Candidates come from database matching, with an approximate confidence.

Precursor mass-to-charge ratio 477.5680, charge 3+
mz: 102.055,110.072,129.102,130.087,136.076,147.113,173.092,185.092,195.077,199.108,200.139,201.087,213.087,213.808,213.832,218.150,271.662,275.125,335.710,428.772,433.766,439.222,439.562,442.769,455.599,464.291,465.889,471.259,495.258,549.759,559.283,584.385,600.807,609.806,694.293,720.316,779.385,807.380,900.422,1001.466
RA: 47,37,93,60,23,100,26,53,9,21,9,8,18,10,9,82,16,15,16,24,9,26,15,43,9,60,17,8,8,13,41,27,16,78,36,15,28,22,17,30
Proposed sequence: DPTQRLGGGSEDAK (very high, 99%)
Calculated monoisotopic mass: 1429.6797 Da | Bond coverage: 8 of 13 | Species: Mus musculus | Neutral mass: 1429.682 Da | Order not fixed by the main ion series: R5-L6, G7-E11
Fragment ions: 102.055 E immonium, 129.102 y_1-18, 130.087 y_1-17, 147.113 y_1, 185.092 a_2, 195.077 b_2-18, 199.108 int PT, 200.139 y_2-18, 213.087 b_2, 218.150 y_2, 439.222 y_13(3+), 495.258 y_10(2+), 549.759 b_11(2+), 559.283 y_11(2+), 600.807 y_12-18(2+), 609.806 y_12(2+), 720.316 y_8

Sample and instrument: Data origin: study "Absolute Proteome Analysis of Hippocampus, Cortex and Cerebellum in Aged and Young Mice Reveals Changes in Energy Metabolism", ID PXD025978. Sample from Mus musculus. Recorded for this sample: strain: C57BL/10J; extract: SDS lysate, MED FASP LysC and trypsin digest. Protein digestion was performed with trypsin. Mass spectrometer Q Exactive HF, fragmentation HCD.